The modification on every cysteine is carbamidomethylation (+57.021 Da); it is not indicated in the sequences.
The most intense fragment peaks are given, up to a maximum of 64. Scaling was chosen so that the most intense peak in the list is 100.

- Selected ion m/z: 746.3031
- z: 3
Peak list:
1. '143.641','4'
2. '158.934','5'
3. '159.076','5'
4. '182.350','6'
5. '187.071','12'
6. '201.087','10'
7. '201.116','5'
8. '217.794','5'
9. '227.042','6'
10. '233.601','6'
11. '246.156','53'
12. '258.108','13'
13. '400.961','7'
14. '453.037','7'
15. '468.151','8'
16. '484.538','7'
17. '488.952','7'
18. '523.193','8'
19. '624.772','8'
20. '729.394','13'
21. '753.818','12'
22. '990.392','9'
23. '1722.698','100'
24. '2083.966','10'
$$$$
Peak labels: 246.16 y2 | 624.77 y11(2+) | 753.82 y13(2+) | 1722.70 y15 | 990.39 y17(2+) | 187.07 b2 | 258.11 b3 | 159.08 a2 | 201.09 internal EA
Possible identities:
  GEAEQSEEEGEEEDKAEDAR [90%]
Calculated monoisotopic mass: 2235.8887 Da | Intensity explained: 68% | Cleavages seen: 6 of 19 | Protein: Microtubule-associated protein 1B (Map1b, P14873) | Precursor neutral mass: 2235.887 Da | Residues whose order the peaks leave open: G1-E2, E4-Q5, S6-E7, G10-D18, A19-R20

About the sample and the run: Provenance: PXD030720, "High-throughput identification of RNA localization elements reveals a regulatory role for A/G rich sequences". Sample species: Mus musculus. Proteolysis: trypsin. Spectrometer: Q Exactive HF. Fragments with a clear isotope pattern were recalculated as singly charged ions.